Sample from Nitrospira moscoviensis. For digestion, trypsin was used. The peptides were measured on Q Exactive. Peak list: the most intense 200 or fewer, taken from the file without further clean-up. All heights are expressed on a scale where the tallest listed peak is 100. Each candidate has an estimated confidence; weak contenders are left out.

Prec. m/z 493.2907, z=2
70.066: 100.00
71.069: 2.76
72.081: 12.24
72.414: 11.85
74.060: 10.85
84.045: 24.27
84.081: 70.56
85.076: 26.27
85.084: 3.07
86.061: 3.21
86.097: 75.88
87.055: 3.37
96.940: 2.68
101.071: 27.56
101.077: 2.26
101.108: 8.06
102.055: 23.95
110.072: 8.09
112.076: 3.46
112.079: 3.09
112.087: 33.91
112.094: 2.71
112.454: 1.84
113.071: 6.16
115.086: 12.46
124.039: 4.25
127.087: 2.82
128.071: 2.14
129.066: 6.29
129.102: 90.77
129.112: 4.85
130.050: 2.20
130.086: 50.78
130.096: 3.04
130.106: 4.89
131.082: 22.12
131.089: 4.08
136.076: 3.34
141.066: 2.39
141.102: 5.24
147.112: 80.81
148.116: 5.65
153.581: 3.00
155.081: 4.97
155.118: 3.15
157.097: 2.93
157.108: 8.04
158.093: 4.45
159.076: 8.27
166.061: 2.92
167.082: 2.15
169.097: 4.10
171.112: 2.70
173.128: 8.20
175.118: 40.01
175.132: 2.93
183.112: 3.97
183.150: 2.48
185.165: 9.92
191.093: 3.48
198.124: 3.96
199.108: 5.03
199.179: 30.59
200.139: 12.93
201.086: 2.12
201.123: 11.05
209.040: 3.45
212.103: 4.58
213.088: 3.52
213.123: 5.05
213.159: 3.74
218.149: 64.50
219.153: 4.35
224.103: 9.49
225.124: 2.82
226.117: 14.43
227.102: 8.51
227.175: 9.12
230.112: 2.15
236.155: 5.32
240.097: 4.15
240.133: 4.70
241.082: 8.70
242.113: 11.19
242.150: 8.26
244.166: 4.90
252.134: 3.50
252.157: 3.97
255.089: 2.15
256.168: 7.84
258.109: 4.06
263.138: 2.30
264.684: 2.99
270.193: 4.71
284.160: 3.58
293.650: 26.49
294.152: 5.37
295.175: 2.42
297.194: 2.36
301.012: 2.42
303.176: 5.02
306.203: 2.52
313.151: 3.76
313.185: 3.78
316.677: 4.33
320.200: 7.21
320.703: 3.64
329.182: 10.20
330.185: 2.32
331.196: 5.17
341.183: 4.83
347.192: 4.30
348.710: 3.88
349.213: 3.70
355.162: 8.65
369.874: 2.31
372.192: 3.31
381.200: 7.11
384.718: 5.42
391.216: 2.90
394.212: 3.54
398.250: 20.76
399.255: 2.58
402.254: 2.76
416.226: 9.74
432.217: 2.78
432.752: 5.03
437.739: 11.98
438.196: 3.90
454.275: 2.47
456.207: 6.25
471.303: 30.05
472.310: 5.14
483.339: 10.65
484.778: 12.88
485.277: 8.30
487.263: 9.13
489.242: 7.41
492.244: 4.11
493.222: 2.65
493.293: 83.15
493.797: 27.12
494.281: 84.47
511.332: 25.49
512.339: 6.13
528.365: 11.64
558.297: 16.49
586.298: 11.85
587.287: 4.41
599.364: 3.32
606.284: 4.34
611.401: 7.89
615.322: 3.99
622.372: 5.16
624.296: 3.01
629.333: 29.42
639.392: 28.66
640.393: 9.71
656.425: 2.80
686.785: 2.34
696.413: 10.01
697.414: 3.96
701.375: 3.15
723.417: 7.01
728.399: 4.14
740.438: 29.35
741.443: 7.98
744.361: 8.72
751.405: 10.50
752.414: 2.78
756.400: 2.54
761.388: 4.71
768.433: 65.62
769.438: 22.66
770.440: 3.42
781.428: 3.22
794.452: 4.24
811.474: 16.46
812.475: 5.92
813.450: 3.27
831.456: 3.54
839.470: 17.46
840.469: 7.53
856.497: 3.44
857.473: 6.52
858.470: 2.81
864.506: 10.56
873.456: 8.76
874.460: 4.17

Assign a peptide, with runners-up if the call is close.
RLQLQEAK
Est. probability: 0.99
Alternatives: none found

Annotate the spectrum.
129.10  y1-H2O
493.29  parent++
147.11  y1
86.10  imm(L/I)
84.08  imm(K-NH3)
768.43  b6
218.15  y2
130.09  y1-NH3
112.09  imm(R-NH3)
740.44  a6
639.39  b5
101.07  imm(Q)
493.80  parent++ 13C
511.33  b4
84.05  imm(E-H2O)
102.06  imm(E)
769.44  b6 13C
398.25  b3
839.47  b7
811.47  a7
200.14  y2-H2O
484.78  parent-NH3++
201.12  y2-NH3
483.34  a4
751.41  b6-NH3
329.18  y3-H2O
640.39  b5 13C
485.28  parent-NH3++ 13C
101.11  imm(K)
741.44  a6 13C
256.17  b4++
840.47  b7 13C
320.20  b5++
512.34  b4 13C
812.48  a7 13C
148.12  y1 13C
384.72  b6++
622.37  b5-NH3
129.11  a1
270.19  b2
219.15  y2 13C
347.19  y3
320.70  b5++ 13C
770.44  b6 13C2
85.08  imm(K-NH3) 13C
752.41  b6-NH3 13C
399.26  b3 13C
330.19  y3-H2O 13C
Probably mixed in: GTTVAAAGPSR (2+), giving b2 159.08, y1 175.12, y4 416.23, y5 487.26, y6 558.30, y7 629.33, y8 728.40